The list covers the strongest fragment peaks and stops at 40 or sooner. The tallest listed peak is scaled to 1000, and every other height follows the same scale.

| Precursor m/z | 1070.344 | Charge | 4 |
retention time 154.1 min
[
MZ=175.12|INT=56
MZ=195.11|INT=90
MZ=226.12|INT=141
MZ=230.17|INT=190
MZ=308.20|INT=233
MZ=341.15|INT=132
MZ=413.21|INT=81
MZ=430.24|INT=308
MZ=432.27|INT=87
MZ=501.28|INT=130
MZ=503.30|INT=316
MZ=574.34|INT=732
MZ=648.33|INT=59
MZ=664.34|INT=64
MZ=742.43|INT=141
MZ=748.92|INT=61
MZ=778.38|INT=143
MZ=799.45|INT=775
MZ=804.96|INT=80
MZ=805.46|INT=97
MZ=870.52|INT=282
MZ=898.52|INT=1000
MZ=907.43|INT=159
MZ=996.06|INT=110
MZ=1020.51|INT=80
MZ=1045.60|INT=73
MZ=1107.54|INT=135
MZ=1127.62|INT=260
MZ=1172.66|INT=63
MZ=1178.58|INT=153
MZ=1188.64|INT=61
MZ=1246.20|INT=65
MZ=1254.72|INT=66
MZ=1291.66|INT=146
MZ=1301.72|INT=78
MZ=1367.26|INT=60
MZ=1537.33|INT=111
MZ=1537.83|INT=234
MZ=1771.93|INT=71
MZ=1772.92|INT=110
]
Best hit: (+229.16)-TTAAPAGVPPLPQDLEFTK(+229.16)LPN(+0.98)GLVIASLENYAPASR
P(correct): 80%
Other possibilities: (+229.16)-TTAAPAGVPPLPQDLEFTK(+229.16)LPNGLVIASLENYAPASR at M+1 - 5%; something else - 15%
Observed mass: 4277.347 Da
Peaks accounted for (first sequence): 175.12 is y(1); 195.11 is int PP; 226.12 is int PQ; 230.17 is cleaved tag; 308.20 is int PPL; 341.15 is int PQD; 413.21 is y(4)-NH3; 430.24 is y(4); 432.27 is b(2); 501.28 is y(5); 503.30 is b(3); 574.34 is b(4); 648.33 is int PPLPQD; 664.34 is y(6); 742.43 is b(6); 778.38 is y(7); 799.45 is b(7); 870.52 is a(8); 898.52 is b(8); 907.43 is y(8); 1020.51 is y(9); 1107.54 is y(10); 1127.62 is y(29) 3+; 1172.66 is y(20) 2+; 1178.58 is y(11); 1246.20 is y(21) 2+; 1291.66 is y(12); 1367.26 is y(23) 2+; 1537.33 is y(26) 2+; 1537.83 is y(26) 2+ isotope; 1772.92 is y(17)

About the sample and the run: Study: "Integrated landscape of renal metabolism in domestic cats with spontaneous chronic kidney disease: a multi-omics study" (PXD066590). This sample is of Felis catus origin. The sample: material: kidney medulla. Cleaved with trypsin. Source instrument: Orbitrap Fusion Lumos.